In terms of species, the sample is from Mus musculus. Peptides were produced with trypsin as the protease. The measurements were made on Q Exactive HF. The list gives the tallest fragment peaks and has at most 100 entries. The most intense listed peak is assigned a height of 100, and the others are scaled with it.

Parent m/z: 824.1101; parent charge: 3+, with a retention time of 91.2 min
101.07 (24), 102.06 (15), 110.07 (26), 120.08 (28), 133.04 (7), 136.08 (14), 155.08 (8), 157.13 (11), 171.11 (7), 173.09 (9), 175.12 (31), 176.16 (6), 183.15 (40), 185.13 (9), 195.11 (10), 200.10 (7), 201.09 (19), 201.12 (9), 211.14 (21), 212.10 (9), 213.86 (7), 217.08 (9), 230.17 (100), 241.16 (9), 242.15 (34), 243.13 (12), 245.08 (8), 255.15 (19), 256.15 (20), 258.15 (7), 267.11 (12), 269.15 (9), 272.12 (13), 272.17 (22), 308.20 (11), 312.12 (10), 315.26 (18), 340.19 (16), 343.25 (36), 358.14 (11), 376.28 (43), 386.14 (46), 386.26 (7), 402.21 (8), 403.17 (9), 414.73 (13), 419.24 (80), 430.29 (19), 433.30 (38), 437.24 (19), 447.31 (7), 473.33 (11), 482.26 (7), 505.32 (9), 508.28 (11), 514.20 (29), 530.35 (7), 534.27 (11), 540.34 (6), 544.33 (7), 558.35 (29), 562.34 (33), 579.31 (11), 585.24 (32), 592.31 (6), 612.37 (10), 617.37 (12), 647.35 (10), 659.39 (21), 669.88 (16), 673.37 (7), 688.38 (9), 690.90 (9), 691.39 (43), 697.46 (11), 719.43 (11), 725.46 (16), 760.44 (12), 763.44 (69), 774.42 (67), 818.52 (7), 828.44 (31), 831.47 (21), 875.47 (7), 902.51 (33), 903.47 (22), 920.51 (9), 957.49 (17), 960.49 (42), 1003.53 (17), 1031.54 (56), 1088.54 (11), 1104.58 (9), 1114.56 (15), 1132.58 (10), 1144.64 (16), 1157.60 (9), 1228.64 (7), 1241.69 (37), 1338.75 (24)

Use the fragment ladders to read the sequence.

Precursor record: m/z 824.1101 | charge 3+ | neutral mass 2469.308 Da.

With water plus a proton (19.018) as the starting point, the y ladder from the C-terminus reads:
y1 175.12: +156.10 = R
y2 272.17: +97.05 = P
y3 419.24: +147.07 = F
y4 534.27: +115.03 = D
y5 647.35: +113.08 = L/I
y6 760.44: +113.09 = L/I
y7 831.47: +71.03 = A
y8 902.51: +71.04 = A
y10 1144.64: +242.13 = perhaps E + L/I (order unknown)
y11 1241.69: +97.05 = P
y12 1338.75: +97.06 = P
From the final y ion to the whole peptide (MH+): 1131.57 = a gap, left open

b-ion ladder, read starting at the N-terminus, from a single proton (1.007):
b1 343.25: +342.24 = L/I with the terminal +229.16
b2 430.29: +87.04 = S
b3 558.35: +128.06 = Q
b4 659.39: +101.04 = T
b5 774.42: +115.03 = D
b6 903.47: +129.05 = E
b7 960.49: +57.02 = G
b9 1132.58: +172.09 = perhaps A + T (order unknown)

Together the steps give [+229.1629]-LSQTDEG[gap 172.09]PP[gap 242.13]AALLDFPR, with each open stretch written as its mass. Each L may be isoleucine.

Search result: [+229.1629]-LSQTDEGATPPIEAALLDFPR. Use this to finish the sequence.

Gap 172.09 -> AT (172.085)
Gap 242.13 -> IE (242.127)
Whole peptide: calculated 2469.295 Da, measured 2469.308.

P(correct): 0.99
Peaks accounted for: 101.07 -> Imm-Q, 102.06 -> Imm-E, 120.08 -> Imm-F, 175.12 -> y1, 230.17 -> cleaved tag, 255.15 -> y2-NH3, 272.12 -> EAA internal, 272.17 -> y2, 308.20 -> PPI internal, 315.26 -> a1, 340.19 -> PIE internal, 343.25 -> b1, 402.21 -> y3-NH3, 419.24 -> y3, 430.29 -> b2, 437.24 -> PPIE internal, 482.26 -> PIEAA internal, 508.28 -> PPIEA internal, 530.35 -> a3, 534.27 -> y4, 540.34 -> b3-H2O, 558.35 -> b3, 579.31 -> PPIEAA internal, 647.35 -> y5, 659.39 -> b4, 669.88 -> y12++, 760.44 -> y6, 774.42 -> b5, 831.47 -> y7, 875.47 -> a6, 902.51 -> y8, 903.47 -> b6, 960.49 -> b7, 1104.58 -> a9, 1114.56 -> b9-H2O, 1132.58 -> b9, 1144.64 -> y10, 1241.69 -> y11, 1338.75 -> y12